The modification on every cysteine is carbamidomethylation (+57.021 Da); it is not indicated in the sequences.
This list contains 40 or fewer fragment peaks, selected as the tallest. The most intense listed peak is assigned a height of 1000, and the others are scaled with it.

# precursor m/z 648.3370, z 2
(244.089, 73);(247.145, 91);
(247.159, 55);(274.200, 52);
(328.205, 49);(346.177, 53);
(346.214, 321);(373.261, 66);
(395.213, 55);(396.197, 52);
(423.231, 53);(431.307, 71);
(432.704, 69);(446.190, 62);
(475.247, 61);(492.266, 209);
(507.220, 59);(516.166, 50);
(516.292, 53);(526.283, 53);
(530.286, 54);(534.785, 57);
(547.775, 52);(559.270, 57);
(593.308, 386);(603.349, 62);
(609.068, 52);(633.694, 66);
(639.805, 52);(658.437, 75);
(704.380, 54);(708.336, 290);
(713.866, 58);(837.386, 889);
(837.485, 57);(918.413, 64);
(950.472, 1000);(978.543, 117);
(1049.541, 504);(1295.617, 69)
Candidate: FVVLEDTPYGR (confident)
PTMs: none | Elemental formula: C60H90N14O18 | Calculated mass: 1294.6558 Da | Precursor mass error: +2.8 ppm | Bond coverage: 7 of 10 | Observed mass: 1294.659 Da
Assignments:
950.472,y8
837.386,y7
1049.541,y9
593.308,y5
346.214,b3
708.336,y6
492.266,y4
247.145,b2
395.213,y3
328.205,b3-18

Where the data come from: This one is from Arabidopsis thaliana. Recorded for this sample: material: seedlings; time: 10 days; extract: anti-GFP immunoprecipitation. Proteolysis was carried out with trypsin. Instrument and fragmentation method: timsTOF Pro, CID.